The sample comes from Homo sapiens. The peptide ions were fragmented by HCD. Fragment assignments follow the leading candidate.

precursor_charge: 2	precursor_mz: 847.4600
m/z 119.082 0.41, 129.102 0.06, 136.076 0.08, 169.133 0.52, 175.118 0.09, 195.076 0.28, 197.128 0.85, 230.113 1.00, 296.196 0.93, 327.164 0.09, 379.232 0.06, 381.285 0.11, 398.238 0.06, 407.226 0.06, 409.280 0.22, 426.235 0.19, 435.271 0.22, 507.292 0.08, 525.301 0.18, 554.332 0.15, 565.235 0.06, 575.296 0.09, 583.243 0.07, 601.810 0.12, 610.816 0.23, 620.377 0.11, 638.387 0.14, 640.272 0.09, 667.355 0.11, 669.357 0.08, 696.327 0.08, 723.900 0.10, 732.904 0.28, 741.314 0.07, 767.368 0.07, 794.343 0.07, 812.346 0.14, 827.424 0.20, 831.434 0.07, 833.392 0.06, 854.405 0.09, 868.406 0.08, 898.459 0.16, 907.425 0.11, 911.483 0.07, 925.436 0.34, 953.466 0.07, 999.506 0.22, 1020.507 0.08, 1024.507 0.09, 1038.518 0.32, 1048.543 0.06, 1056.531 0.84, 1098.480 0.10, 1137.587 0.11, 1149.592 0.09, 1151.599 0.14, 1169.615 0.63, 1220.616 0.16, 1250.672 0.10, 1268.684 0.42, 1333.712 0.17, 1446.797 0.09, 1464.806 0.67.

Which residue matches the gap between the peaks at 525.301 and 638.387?
Taking the difference yields 113.086, in agreement with leucine or isoleucine (L/I), residue mass 113.084.

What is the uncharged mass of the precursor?
Taking the proton mass 1.00728 off the m/z and then multiplying by 2 gives 1692.905 Da.

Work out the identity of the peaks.
| m/z | ion |
|---|---|
| 554.332 | y5 |
| 669.357 | y6 +D |
| 827.424 | y8 +SA |
| 898.459 | y9 +A |
| 999.506 | y10 +T |
| 1056.531 | y11 +G |
| 1169.615 | y12 +L |
| 1268.684 | y13 +V |
| 1464.806 | y15 +PV |
| 732.904 | y15^2 |
| 230.113 | b2 +TQ |
| 327.164 | b3 +P |
| 426.235 | b4 +V |
| 525.301 | b5 +V |
| 638.387 | b6 +L |
| 1038.518 | y11-18 |
| 1151.599 | y12-18 |
| 1250.672 | y13-18 |
| 1446.797 | y15-18 |
| 723.900 | y15-18^2 |
| 507.292 | b5-18 |
| 620.377 | b6-18 |
| 398.238 | a4 |
| 169.133 | int PV-28 |
| 197.128 | int PV |
| 296.196 | int PVV |
| 409.280 | int PVVL |

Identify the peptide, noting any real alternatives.
TQPVVLGTASADHTALL - very high, 99%

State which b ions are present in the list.
b2, b3, b4, b5 and b6.

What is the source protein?
WD repeat-containing protein 37 (WDR37, Q9Y2I8), residues 167 to 183.